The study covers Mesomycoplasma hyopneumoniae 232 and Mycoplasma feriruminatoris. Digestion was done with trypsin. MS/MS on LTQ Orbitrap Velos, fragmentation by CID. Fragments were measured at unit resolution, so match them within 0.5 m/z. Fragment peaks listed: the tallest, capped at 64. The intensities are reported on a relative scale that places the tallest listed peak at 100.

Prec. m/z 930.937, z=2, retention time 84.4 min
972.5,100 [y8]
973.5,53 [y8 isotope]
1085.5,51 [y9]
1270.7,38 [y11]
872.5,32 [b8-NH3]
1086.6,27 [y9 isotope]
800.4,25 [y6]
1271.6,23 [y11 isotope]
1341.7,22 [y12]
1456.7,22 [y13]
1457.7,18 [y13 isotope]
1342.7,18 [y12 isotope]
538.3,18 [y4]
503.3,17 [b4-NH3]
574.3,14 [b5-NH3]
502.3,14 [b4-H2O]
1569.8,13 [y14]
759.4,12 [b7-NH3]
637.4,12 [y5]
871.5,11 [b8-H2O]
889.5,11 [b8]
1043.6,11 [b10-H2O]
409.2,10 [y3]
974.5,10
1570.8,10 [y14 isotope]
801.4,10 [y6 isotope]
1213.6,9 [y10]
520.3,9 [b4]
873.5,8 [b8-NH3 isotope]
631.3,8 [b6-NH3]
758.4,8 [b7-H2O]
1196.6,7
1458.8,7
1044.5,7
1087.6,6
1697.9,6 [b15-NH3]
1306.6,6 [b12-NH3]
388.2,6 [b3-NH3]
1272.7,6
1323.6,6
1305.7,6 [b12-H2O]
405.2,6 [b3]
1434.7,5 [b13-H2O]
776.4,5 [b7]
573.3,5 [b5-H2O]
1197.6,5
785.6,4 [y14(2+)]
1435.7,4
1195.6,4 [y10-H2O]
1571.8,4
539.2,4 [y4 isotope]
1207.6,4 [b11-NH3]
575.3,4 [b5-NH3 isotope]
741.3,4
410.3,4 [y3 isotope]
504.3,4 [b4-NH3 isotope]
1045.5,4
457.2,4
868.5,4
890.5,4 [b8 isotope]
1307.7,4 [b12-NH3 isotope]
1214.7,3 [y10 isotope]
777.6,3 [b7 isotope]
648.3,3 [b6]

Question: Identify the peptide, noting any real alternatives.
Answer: QYIDAGQIGDYVEFDK (0.99)

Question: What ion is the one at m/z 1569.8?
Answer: The signal at m/z 1569.8 is annotated y14: the last 14 residues (IDAGQIGDYVEFDK), charge 1+.

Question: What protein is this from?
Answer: P110 membrane protein (p110, Q600G1, Mesomycoplasma hyopneumoniae), residues 704 to 719.

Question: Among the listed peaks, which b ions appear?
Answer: b3, b4, b6, b7 and b8.